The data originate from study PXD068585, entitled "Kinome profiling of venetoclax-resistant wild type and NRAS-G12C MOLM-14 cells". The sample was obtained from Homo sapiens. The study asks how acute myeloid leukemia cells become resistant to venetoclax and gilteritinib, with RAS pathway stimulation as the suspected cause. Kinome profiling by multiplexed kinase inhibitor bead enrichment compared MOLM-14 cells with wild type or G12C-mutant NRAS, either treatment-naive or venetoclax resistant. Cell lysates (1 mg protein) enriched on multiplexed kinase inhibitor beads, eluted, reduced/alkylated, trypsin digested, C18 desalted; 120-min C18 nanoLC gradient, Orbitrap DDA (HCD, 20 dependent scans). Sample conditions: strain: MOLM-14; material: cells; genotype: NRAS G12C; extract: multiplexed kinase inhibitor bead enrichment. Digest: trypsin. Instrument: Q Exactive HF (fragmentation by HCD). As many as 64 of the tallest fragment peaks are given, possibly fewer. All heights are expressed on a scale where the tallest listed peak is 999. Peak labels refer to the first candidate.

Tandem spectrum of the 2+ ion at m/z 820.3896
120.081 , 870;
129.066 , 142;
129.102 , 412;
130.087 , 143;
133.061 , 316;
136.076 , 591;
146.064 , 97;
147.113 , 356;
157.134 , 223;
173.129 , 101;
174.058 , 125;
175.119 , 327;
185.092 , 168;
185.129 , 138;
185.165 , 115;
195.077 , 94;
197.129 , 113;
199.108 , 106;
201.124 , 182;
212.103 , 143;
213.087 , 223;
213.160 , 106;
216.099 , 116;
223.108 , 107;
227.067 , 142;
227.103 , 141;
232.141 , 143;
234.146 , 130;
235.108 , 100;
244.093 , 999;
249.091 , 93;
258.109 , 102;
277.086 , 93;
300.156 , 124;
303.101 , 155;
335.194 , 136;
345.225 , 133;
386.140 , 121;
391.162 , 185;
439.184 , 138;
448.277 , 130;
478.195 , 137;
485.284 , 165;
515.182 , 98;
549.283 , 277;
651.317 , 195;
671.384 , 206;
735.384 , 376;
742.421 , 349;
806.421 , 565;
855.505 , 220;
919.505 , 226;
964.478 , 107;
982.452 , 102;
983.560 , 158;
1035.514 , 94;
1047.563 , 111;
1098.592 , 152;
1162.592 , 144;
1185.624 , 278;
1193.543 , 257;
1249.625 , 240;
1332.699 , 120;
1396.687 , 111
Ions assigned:
imm F: 120.081
y1: 175.119
a2: 216.099
b2-NH3: 227.067
y2: 232.141
b2: 244.093
y3: 345.225
b3: 391.162
b4: 478.195
y5-CH4SO: 485.284
y5: 549.283
y7-CH4SO: 671.384
y7: 735.384
y8-CH4SO: 742.421
y8: 806.421
y9-CH4SO: 855.505
y9: 919.505
y10-CH4SO: 983.560
y10: 1047.563
y11-CH4SO: 1098.592
y11: 1162.592
y12-CH4SO: 1185.624
y12: 1249.625
y13-CH4SO: 1332.699
y13: 1396.687
Best match: DQFSDQLASVGM[+15.9949]LGR
Confidence: 99%
Molecular formula: C68H110N20O25S | Share of listed intensity explained: 52% | Cleavages seen: 11 of 14 | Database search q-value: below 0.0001 | Protein match: Exportin-4 (XPO4, Q9C0E2) | Protein positions: 472-486 | Order taken from the database: D1-Q2, S9-V10, G11-M12